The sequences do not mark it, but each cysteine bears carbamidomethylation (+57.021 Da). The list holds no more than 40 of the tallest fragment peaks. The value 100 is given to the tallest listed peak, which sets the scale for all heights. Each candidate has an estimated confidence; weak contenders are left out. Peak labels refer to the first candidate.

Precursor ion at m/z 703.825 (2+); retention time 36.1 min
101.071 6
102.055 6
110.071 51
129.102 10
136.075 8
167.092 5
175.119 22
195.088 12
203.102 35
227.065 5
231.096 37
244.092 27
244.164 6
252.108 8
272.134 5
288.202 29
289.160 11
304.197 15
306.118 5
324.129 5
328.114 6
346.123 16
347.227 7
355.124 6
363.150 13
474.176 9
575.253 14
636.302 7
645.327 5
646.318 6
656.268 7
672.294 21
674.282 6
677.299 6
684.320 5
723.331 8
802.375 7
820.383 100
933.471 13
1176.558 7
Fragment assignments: 347.227 = y3; 636.302 = y5; 723.331 = y6; 820.383 = y7; 933.471 = y8; 1176.558 = y10; 231.096 = b2; 346.123 = b3; 474.176 = b4; 684.320 = b6; 129.102 = y1-H2O; 802.375 = y7-H2O; 328.114 = b3-H2O; 203.102 = a2; 244.092 = int DQ; 674.282 = int PSCESL; 101.071 = immonium Q; 102.055 = immonium E
ID: TEDQLPSCESLK - 99%
PTMs: only the fixed ones; Explained intensity: 54%; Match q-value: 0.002; From protein: Phosphoglycerate mutase 1 (PGAM1, P18669); Organism: Homo sapiens; Observed mass: 1405.635 Da

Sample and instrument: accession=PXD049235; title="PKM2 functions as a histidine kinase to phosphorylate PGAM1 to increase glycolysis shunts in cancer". Origin (species): Homo sapiens. Sample details: strain: A549; material: cells; extract: PGAM1 immunoprecipitate, in-gel digest. Digestion protease: trypsin. Mass spectrometer Q Exactive HF, fragmentation HCD.